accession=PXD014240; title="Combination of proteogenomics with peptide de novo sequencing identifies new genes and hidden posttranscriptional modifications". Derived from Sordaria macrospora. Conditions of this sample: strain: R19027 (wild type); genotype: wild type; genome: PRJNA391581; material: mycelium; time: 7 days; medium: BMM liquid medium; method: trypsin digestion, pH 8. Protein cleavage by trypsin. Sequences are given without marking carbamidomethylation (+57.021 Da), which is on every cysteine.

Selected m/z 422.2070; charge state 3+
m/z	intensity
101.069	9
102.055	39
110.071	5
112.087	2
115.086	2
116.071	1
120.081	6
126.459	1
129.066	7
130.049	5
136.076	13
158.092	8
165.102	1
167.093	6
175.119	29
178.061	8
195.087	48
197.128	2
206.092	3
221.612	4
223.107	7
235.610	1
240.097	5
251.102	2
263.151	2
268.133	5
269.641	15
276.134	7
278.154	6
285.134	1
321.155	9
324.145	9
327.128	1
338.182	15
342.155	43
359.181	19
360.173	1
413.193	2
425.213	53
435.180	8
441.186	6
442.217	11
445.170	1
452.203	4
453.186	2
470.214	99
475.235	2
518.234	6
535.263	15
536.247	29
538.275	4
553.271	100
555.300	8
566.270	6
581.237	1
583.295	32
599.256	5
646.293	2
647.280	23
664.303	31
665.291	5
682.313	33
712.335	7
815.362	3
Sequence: GHFQIEQSYR
Confidence in the match: confident, 99%
Molecular formula: C56H81N17O17 | Calculated mass: 1263.5996 Da | Cleavages seen: 8 of 9 | Species: Sordaria macrospora | Measured neutral mass: 1263.599 Da | Residues the ladder does not order: G1-H2
Fragment ions:
  102.055 immonium E
  110.071 immonium H
  112.087 immonium R-NH3
  120.081 immonium F
  136.076 immonium Y
  158.092 y1-NH3
  167.093 a2
  175.119 y1
  195.087 b2
  223.107 internal-SY-CO
  235.610 b4^2
  251.102 internal-SY
  268.133 y4-H2O^2
  276.134 internal-FQ
  285.134 internal-HF
  321.155 y2-NH3
  324.145 b3-H2O
  338.182 y2
  342.155 b3
  413.193 internal-HFQ
  425.213 y3
  442.217 a4
  452.203 b4-H2O
  453.186 b4-NH3
  470.214 b4
  535.263 y4-H2O
  536.247 y4-NH3
  553.271 y4
  555.300 a5
  566.270 b5-NH3
  583.295 b5
  664.303 y5-H2O
  665.291 y5-NH3
  682.313 y5
  712.335 b6